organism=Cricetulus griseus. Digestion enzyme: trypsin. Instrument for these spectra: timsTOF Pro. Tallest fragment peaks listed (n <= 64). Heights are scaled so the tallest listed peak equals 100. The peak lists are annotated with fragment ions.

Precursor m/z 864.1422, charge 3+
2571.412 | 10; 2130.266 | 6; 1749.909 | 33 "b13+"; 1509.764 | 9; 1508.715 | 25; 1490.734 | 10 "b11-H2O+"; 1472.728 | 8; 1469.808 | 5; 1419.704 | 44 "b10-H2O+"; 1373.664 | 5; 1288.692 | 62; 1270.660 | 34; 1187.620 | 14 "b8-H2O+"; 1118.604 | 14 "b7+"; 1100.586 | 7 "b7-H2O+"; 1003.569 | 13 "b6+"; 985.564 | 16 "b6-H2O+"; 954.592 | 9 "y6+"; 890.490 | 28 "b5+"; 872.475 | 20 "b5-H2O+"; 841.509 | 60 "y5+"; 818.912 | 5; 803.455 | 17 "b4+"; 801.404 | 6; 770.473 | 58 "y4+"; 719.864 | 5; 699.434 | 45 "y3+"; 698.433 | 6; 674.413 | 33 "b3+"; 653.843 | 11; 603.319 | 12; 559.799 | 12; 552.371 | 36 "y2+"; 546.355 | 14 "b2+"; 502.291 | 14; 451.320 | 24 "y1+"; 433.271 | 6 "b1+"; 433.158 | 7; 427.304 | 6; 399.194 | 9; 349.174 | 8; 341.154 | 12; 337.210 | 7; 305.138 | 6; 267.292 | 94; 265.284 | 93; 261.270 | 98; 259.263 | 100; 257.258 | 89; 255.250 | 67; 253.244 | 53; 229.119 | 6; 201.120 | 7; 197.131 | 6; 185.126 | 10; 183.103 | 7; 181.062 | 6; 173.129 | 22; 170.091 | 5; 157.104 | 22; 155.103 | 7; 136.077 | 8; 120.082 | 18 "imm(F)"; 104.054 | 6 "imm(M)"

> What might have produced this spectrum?
(tmtpro)-QLQESLDSTMAQLAAFTK(tmtpro)
Conf.: near certain

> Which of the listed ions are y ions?
y1, y2, y3, y4, y5 and y6.

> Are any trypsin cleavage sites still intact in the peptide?
No, none.